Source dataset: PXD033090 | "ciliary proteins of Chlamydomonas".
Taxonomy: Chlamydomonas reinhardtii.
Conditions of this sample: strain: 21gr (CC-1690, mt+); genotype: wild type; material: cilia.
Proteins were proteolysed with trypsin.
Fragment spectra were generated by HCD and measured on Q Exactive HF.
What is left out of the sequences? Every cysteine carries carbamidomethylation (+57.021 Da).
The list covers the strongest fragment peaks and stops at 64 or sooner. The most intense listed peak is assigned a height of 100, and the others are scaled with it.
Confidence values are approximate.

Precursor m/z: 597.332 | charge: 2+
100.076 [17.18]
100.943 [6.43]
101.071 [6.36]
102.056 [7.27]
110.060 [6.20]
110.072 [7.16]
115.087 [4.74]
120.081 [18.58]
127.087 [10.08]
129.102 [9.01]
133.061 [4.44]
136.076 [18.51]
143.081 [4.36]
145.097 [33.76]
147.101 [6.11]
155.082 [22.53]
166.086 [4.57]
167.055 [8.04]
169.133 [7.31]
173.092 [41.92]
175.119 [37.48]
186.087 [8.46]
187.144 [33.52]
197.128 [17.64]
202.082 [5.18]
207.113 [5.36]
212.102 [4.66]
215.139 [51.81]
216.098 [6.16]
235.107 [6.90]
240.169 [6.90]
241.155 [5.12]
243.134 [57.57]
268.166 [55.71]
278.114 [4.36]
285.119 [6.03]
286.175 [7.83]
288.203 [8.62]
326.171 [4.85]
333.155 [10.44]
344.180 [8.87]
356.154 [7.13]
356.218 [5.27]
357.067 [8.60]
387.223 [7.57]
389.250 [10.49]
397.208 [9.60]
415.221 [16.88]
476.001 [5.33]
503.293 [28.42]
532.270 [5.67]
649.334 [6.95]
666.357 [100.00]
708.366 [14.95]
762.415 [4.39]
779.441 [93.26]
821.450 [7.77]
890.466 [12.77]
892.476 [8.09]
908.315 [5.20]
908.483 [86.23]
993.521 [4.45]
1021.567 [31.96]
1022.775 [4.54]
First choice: ATLEIYNTIR, almost certain
Mods: none
Molecular formula: C53H88N14O17
Calculated mass: 1192.6452 Da
Backbone bonds with an ion: 8 of 9
Protein: Dynein axonemal heavy chain 7 (CHLRE_05g244250v5, A0A2K3DSC5)
Protein positions: 2437-2446
Residues whose order the peaks leave open: A1-T2
Peak identities: y5+ 666.357 | y6+ 779.441 | y7+ 908.483 | int(LE) 243.134 | b3-H2O+ 268.166 | int(TL) 215.139 | b2+ 173.092 | y1+ 175.119 | a2+ 145.097 | int(TL-CO) 187.144 | y8+ 1021.567 | y4+ 503.293 | b2-H2O+ 155.082 | imm Y 136.076 | int(TL-H2O) 197.128 | b4+ 415.221 | y7-H2O+ 890.466 | y3+ 389.250 | b4-H2O+ 397.208 | int(TLE) 344.180 | y2+ 288.203 | b3+ 286.175 | a4+ 387.223 | imm E 102.056 | y5-NH3+ 649.334 | int(NT) 216.098 | int(LEI) 356.218 | int(TLE-H2O) 326.171 | y6-NH3+ 762.415 | int(YN) 278.114